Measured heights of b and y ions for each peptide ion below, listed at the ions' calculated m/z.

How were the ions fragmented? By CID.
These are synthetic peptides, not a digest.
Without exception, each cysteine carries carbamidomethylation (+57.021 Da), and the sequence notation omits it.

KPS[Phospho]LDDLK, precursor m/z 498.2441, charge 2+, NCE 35
147.113 (9) <y(1)>
226.155 (28) <b(2)>
253.622 (1) <b(4)²⁺>
260.197 (100) <y(2)>
302.171 (1) <y(5)²⁺>
311.136 (1) <b(5)²⁺>
368.649 (3) <b(6)²⁺>
375.224 (13) <y(3)>
385.670 (11) <y(6)²⁺>
393.153 (4) <b(3)>
434.197 (10) <y(7)²⁺>
490.251 (78) <y(4)>
506.237 (2) <b(4)>
603.335 (9) <y(5)>
621.264 (12) <b(5)>
736.291 (96) <b(6)>
770.333 (30) <y(6)>
849.375 (9) <b(7)>
867.386 (6) <y(7)>

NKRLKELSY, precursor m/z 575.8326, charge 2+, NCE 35
182.081 (13) <y(1)>
243.145 (7) <b(2)>
269.113 (19) <y(2)>
320.716 (4) <b(5)²⁺>
376.713 (10) <y(6)²⁺>
382.197 (5) <y(3)>
385.238 (4) <b(6)²⁺>
399.246 (7) <b(3)>
441.780 (67) <b(7)²⁺>
454.764 (4) <y(7)²⁺>
485.296 (100) <b(8)²⁺>
511.240 (7) <y(4)>
512.330 (8) <b(4)>
518.811 (12) <y(8)²⁺>
639.335 (4) <y(5)>
640.425 (31) <b(5)>
752.419 (8) <y(6)>
769.468 (20) <b(6)>
882.552 (17) <b(7)>
908.520 (12) <y(7)>
969.584 (10) <b(8)>
1036.615 (2) <y(8)>

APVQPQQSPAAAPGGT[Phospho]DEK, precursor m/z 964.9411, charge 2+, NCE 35
276.155 (1) <y(2)>
391.182 (3) <y(3)>
396.224 (19) <b(4)>
572.196 (2) <y(4)>
590.748 (1) <y(12)²⁺>
621.336 (4) <b(6)>
629.218 (5) <y(5)>
654.777 (2) <y(13)²⁺>
686.239 (26) <y(6)>
718.806 (18) <y(14)²⁺>
749.394 (15) <b(7)>
767.333 (18) <y(15)²⁺>
783.292 (100) <y(7)>
831.362 (11) <y(16)²⁺>
836.426 (28) <b(8)>
854.329 (25) <y(8)>
880.896 (5) <y(17)²⁺>
925.366 (17) <y(9)>
929.423 (9) <y(18)²⁺>
933.479 (5) <b(9)>
996.403 (7) <y(10)>
1004.516 (11) <b(10)>
1075.553 (28) <b(11)>
1093.456 (24) <y(11)>
1146.590 (86) <b(12)>
1180.488 (13) <y(12)>
1243.643 (2) <b(13)>
1300.664 (3) <b(14)>
1357.686 (1) <b(15)>
1436.605 (9) <y(14)>
1533.658 (43) <y(15)>
1653.727 (7) <b(17)>

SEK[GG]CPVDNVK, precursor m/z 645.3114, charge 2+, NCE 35
246.181 (2) <y(2)>
360.224 (10) <y(3)>
459.220 (35) <b(3)>
475.251 (18) <y(4)>
537.274 (100) <y(8)²⁺>
572.259 (1) <b(9)²⁺>
574.320 (2) <y(5)>
601.795 (10) <y(9)²⁺>
619.250 (27) <b(4)>
671.372 (64) <y(6)>
815.372 (10) <b(6)>
831.403 (56) <y(7)>
930.399 (8) <b(7)>
1044.442 (2) <b(8)>
1073.541 (6) <y(8)>
1143.510 (6) <b(9)>

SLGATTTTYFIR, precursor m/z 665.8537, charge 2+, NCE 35
201.123 (6) <b(2)>
258.145 (14) <b(3)>
288.203 (10) <y(2)>
329.182 (18) <b(4)>
430.230 (13) <b(5)>
435.271 (30) <y(3)>
451.243 (2) <y(7)²⁺>
501.766 (3) <y(8)²⁺>
531.277 (10) <b(6)>
565.796 (18) <y(10)²⁺>
598.335 (39) <y(4)>
622.338 (4) <y(11)²⁺>
632.325 (6) <b(7)>
699.382 (40) <y(5)>
733.373 (6) <b(8)>
800.430 (60) <y(6)>
896.436 (7) <b(9)>
901.478 (81) <y(7)>
1002.525 (100) <y(8)>
1043.504 (4) <b(10)>
1073.563 (9) <y(9)>
1130.584 (68) <y(10)>
1156.589 (6) <b(11)>

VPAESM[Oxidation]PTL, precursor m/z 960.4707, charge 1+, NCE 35
330.202 (11) <y(3)>
397.208 (10) <b(4)>
477.238 (7) <y(4)>
484.240 (8) <b(5)>
564.270 (5) <y(5)>
631.276 (100) <b(6)>
693.312 (3) <y(6)>
728.328 (4) <b(7)>
764.349 (5) <y(7)>
829.376 (21) <b(8)>
861.402 (17) <y(8)>

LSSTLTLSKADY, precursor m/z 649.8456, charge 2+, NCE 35
201.123 (2) <b(2)>
297.108 (14) <y(2)>
368.145 (3) <y(3)>
389.203 (6) <b(4)>
455.748 (1) <y(8)²⁺>
466.277 (9) <b(9)²⁺>
496.240 (17) <y(4)>
502.287 (26) <b(5)>
506.271 (3) <y(9)²⁺>
549.787 (15) <y(10)²⁺>
559.309 (100) <b(11)²⁺>
583.272 (48) <y(5)>
593.304 (9) <y(11)²⁺>
603.335 (7) <b(6)>
696.356 (23) <y(6)>
716.419 (7) <b(7)>
797.404 (56) <y(7)>
803.451 (39) <b(8)>
910.488 (15) <y(8)>
931.546 (13) <b(9)>
1002.583 (25) <b(10)>
1011.536 (5) <y(9)>
1098.568 (7) <y(10)>
1117.610 (33) <b(11)>
1185.600 (1) <y(11)>